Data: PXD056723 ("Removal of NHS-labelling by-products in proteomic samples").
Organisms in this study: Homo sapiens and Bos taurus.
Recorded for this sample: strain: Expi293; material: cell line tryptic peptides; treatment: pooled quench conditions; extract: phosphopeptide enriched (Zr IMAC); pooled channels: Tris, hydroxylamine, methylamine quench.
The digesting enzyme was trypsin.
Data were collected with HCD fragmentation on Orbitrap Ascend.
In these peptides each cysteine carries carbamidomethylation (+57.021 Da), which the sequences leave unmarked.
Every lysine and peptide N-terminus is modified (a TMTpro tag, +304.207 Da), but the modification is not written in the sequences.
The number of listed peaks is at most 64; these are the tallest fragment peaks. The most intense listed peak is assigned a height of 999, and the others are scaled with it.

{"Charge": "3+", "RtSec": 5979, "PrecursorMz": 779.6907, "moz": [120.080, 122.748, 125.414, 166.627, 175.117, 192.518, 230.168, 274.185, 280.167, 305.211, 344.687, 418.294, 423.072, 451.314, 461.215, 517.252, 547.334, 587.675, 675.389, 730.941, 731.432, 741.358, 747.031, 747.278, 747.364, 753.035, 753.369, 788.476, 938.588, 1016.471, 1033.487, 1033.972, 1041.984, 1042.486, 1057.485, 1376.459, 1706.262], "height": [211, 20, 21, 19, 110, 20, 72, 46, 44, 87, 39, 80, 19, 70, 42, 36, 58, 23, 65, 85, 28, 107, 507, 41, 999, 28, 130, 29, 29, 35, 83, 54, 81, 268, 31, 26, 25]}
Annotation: {"parent-98^3 13C": 747.364, "parent-98^3": 747.031, "imm. F": 120.080, "y(1)": 175.117, "tag ion": 305.211, "y(8)-98": 1033.487, "b(1)": 418.294, "b(3)": 675.389, "b(2)": 547.334, "y(2)": 274.185, "y(4)^2": 280.167, "y(5)^2": 344.687, "y(8)-98^2": 517.252, "b(4)": 788.476}
Ranking:
#1 LEQLCEEFS(+79.97)EEERVR: 99%
Modified residues: phosphorylation on S9
Calculated monoisotopic mass: 2336.0680 Da
Mass error: -7.6 ppm
Explained intensity: 65%
Bond coverage: 8 of 14
Precursor neutral mass: 2336.050 Da
Order not shown by the fragments: C5-E10, E12-R13